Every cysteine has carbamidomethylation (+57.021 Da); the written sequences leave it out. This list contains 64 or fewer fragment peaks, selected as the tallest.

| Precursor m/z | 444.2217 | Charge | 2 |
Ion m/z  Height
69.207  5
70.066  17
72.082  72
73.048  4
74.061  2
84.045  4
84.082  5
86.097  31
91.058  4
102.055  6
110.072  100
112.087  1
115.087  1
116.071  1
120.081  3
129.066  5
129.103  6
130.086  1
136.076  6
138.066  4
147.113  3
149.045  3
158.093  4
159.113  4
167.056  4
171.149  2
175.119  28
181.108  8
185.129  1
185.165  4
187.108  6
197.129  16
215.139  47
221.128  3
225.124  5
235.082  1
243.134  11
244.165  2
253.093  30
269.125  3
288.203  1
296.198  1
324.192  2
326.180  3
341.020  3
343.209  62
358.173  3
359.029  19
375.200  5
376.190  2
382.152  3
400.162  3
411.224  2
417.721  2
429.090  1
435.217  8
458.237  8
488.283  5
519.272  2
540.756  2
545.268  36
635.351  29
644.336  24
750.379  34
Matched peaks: 147.113 (y1), 488.283 (y5), 635.351 (y6), 750.379 (y7), 253.093 (b2), 400.162 (b3), 129.103 (y1-H2O), 130.086 (y1-NH3), 235.082 (b2-H2O), 382.152 (b3-H2O), 435.217 (precursor-H2O²⁺), 72.082 (Imm-V), 84.082 (Imm-K-NH3), 110.072 (Imm-H), 120.081 (Imm-F)
Likeliest peptide: HDFGVNAK - fairly confident, 90%
Modifications: none
Formula: C39H58N12O12
Precursor mass error: -1.0 ppm
Share of listed intensity explained: 42%
Bonds covered: 4 of 7
Stretches of unproven order: G4-A7

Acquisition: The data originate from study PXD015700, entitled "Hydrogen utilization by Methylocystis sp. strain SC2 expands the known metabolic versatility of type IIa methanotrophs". Material from Methylocystis hydrogenophila was analysed. Enzyme used for proteolysis: trypsin. Acquisition was done on Q Exactive.